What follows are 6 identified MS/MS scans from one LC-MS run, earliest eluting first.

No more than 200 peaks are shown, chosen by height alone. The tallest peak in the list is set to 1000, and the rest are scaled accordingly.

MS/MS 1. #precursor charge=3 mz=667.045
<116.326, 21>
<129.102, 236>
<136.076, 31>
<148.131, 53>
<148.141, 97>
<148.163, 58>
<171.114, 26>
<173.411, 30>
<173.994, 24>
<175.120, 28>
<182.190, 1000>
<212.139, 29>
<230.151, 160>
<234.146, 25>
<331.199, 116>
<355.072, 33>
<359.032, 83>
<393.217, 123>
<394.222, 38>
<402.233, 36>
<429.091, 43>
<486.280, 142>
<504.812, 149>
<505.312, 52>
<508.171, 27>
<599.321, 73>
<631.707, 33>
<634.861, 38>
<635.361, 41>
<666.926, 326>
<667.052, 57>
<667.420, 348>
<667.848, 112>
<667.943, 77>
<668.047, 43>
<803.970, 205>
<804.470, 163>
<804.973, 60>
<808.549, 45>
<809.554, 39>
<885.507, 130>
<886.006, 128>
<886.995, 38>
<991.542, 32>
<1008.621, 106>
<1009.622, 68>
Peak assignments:
m/z 234.146: y2 +SK
m/z 331.199: y3 +P
m/z 402.233: y4 +A
m/z 1008.621: y10
m/z 504.812: y10²⁺
m/z 803.970: y16²⁺
m/z 885.507: y17²⁺ +Y
m/z 230.151: b2 +TK
m/z 393.217: b3 +Y
m/z 991.542: b9
m/z 129.102: y1-H2O
m/z 212.139: b2-H2O
m/z 667.052: prec³⁺
m/z 599.321: internal-PTQSGK
m/z 136.076: Imm-Y
m/z 394.222: b3 13C
m/z 505.312: y10²⁺ 13C
m/z 804.470: y16²⁺ 13C
m/z 804.973: y16²⁺ 13C2
m/z 886.006: y17²⁺ 13C
m/z 1009.622: y10 13C
Sequences that fit:
#1 TKYPTQSGKPPLLVSAPSK: 90%
Chemical formula: C91H151N23O27
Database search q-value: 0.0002
Source protein: ATP-dependent RNA helicase DDX24 (DDX24, Q9GZR7)
Protein's organism: Homo sapiens

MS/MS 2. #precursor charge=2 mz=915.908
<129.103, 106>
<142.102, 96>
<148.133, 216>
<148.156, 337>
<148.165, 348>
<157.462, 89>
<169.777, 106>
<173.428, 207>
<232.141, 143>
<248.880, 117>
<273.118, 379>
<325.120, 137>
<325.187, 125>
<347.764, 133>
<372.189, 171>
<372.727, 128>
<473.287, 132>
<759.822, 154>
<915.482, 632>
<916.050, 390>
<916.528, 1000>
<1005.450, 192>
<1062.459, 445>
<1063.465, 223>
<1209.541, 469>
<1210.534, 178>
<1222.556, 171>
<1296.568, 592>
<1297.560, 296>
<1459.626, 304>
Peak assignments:
m/z 232.141: y2 +GR
m/z 473.287: y5 +GAL
m/z 1005.450: y9
m/z 1062.459: y10 +G
m/z 1209.541: y11 +F
m/z 1296.568: y12 +S
m/z 1459.626: y13 +Y
m/z 273.118: b3 +SGQ
m/z 372.189: b4 +V
m/z 1063.465: y10 13C
Sequences that fit:
#1 SGQVYSFGC[+71.0371]NDEGALGR: 90%
Source protein: Regulator of chromosome condensation (RCC1, P18754)
Protein's organism: Homo sapiens

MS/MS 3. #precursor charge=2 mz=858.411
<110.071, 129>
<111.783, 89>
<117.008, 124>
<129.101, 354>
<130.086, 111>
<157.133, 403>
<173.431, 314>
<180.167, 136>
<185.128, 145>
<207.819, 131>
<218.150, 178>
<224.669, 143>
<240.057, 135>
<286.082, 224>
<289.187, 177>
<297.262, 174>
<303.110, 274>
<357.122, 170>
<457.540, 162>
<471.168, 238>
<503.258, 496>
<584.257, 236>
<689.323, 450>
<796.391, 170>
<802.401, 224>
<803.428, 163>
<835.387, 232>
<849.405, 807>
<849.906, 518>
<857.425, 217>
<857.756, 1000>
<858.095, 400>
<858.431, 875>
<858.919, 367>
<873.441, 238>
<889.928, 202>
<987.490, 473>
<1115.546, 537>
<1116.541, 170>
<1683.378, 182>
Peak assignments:
m/z 503.258: y4
m/z 689.323: y6 +AD
m/z 802.401: y7 +I
m/z 873.441: y8 +A
m/z 987.490: y9 +N
m/z 1115.546: y10 +Q
m/z 303.110: b2 +QC[+71.0371]
m/z 286.082: b2-NH3
m/z 357.122: b3-NH3
m/z 471.168: b4-NH3
m/z 584.257: b5-NH3
m/z 849.405: prec-H2O²⁺
m/z 157.133: internal-AI-CO
m/z 185.128: internal-AI
m/z 849.906: prec-H2O²⁺ 13C
m/z 1116.541: y10 13C
Sequences that fit:
#1 QC[+71.0371]ANLQNAIADAEQR: 90%
Source protein: Keratin, type II cytoskeletal 5 (KRT5, P13647)
Protein's organism: Homo sapiens

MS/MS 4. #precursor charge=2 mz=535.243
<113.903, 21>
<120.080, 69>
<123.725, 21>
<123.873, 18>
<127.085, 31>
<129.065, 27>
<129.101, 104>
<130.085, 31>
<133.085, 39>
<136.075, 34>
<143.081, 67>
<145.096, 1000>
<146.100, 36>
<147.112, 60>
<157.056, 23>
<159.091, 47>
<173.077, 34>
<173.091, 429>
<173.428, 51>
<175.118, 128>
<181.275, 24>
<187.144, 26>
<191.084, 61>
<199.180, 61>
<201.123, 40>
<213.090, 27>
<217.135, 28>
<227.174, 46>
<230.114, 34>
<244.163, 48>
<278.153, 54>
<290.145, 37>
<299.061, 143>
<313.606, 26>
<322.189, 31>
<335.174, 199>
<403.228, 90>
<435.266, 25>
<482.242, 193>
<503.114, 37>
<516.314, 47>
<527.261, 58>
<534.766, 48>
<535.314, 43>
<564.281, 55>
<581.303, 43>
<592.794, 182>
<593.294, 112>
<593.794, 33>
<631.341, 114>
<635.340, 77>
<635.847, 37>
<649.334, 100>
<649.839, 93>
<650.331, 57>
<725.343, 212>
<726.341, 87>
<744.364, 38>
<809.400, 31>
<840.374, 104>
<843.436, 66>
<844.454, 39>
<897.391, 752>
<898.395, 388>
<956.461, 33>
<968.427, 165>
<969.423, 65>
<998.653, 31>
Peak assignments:
m/z 147.112: y1 +K
m/z 278.153: y2 +M
m/z 335.174: y3 +G
m/z 482.242: y4 +F
m/z 725.343: y6 +GW
m/z 840.374: y7 +D
m/z 897.391: y8 +G
m/z 968.427: y9 +A
m/z 173.091: b2 +TA
m/z 230.114: b3 +G
m/z 129.101: y1-H2O
m/z 130.085: y1-NH3
m/z 145.096: a2
m/z 129.065: internal-AG
m/z 120.080: Imm-F
m/z 159.091: Imm-W
m/z 146.100: a2 13C
m/z 726.341: y6 13C
m/z 898.395: y8 13C
m/z 969.423: y9 13C
Sequences that fit:
#1 TAGDGWFGMK: 99%
Chemical formula: C48H68N12O14S
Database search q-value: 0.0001
Source protein: Deoxynucleotidyltransferase terminal-interacting protein 2 (DNTTIP2, Q5QJE6)
Protein's organism: Homo sapiens

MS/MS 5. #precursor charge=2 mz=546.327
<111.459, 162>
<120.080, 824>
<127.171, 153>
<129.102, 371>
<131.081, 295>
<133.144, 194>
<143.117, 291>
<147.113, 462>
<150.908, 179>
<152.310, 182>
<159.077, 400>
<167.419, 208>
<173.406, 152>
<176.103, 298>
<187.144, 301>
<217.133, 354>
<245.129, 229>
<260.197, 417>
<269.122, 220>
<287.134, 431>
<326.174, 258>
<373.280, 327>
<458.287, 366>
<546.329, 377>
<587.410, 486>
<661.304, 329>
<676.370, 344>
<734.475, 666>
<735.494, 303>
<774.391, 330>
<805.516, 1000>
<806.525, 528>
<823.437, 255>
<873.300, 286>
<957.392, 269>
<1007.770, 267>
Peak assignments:
m/z 147.113: y1 +K
m/z 260.197: y2 +L
m/z 373.280: y3 +L
m/z 587.410: y5 +TL
m/z 734.475: y6 +F
m/z 805.516: y7 +A
m/z 159.077: b2 +TG
m/z 287.134: b3 +Q
m/z 129.102: y1-H2O
m/z 458.287: y8-H2O²⁺
m/z 269.122: b3-H2O
m/z 131.081: a2
m/z 546.329: prec²⁺
m/z 120.080: Imm-F
m/z 806.525: y7 13C
Sequences that fit:
#1 TGQAFTLLLK: 99%
Chemical formula: C51H86N12O14
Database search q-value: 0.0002
Source protein: ATP-dependent RNA helicase DDX51 (DDX51, Q8N8A6)
Protein's organism: Homo sapiens

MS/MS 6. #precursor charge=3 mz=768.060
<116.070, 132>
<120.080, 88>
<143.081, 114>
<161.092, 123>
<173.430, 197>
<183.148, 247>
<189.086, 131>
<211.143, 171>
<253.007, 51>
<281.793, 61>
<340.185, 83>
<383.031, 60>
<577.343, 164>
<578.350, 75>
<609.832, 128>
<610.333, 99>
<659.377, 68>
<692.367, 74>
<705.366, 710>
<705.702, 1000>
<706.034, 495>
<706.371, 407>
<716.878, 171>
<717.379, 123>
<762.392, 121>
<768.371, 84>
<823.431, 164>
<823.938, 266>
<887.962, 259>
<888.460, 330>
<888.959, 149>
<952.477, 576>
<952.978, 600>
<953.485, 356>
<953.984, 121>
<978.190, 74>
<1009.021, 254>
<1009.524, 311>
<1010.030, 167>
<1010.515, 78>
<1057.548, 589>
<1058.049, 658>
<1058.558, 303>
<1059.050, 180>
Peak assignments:
m/z 577.343: y5
m/z 692.367: y6 +D
m/z 609.832: y10²⁺
m/z 716.878: y12²⁺ +VD
m/z 823.431: y14²⁺ +NV
m/z 887.962: y15²⁺ +E
m/z 952.477: y16²⁺ +E
m/z 1009.021: y17²⁺ +L
m/z 1057.548: y18²⁺ +P
m/z 705.366: y18³⁺
m/z 189.086: b2 +ST
m/z 161.092: a2
m/z 762.392: prec-NH3³⁺
m/z 143.081: internal-AA
m/z 183.148: internal-PL-CO
m/z 211.143: internal-PL
m/z 340.185: internal-PLE
m/z 120.080: Imm-F
m/z 578.350: y5 13C
m/z 610.333: y10²⁺ 13C
m/z 705.702: y18³⁺ 13C
m/z 706.034: y18³⁺ 13C2
m/z 706.371: y18³⁺ 13C3
m/z 717.379: y12²⁺ 13C
m/z 823.938: y14²⁺ 13C
m/z 888.460: y15²⁺ 13C
m/z 888.959: y15²⁺ 13C2
m/z 952.978: y16²⁺ 13C
m/z 953.485: y16²⁺ 13C2
m/z 953.984: y16²⁺ 13C3
m/z 1009.524: y17²⁺ 13C
m/z 1010.030: y17²⁺ 13C2
m/z 1058.049: y18²⁺ 13C
m/z 1058.558: y18²⁺ 13C2
Sequences that fit:
#1 STPLEENVVDREQIDFLAAR: 90%
Chemical formula: C99H160N28O35
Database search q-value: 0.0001
Source protein: Mitotic interactor and substrate of PLK1 (MISP, Q8IVT2)
Protein's organism: Homo sapiens

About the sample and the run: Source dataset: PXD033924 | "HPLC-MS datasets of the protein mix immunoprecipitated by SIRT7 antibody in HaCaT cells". The sample was sourced from Homo sapiens. The study asks which proteins interact with the deacetylase SIRT7 in human keratinocytes, as part of work on how resveratrol protects skin from radiation injury. SIRT7 was immunoprecipitated from HaCaT cells without irradiation or after 8 Gy X-ray irradiation, and the co-precipitated proteins were identified by LC-MS/MS. Conditions of this sample: strain: HaCaT; material: keratinocyte cell lysate; medium: DMEM with 10% fetal bovine serum. The enzyme used for digestion was trypsin. Acquired on Orbitrap Fusion with HCD.